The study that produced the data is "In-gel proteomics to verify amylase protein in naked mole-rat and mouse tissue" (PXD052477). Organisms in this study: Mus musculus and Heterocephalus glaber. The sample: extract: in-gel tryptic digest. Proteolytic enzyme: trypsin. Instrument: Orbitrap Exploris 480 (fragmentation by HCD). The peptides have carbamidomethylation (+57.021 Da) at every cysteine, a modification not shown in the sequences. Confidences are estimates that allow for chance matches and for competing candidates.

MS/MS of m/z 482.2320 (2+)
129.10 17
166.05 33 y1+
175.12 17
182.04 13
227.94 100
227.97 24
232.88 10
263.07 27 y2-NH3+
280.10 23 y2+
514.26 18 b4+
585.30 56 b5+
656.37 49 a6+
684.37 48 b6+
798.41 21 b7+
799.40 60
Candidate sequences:
#1 ERVEAVNM(+15.99) (confident, 99%)
Elemental formula: C38H66N12O15S | Calculated monoisotopic mass: 962.4491 Da | Error: +0.3 ppm | Intensity explained: 53% | Bond coverage: 4 of 7 | Termini: one end was not made by the enzyme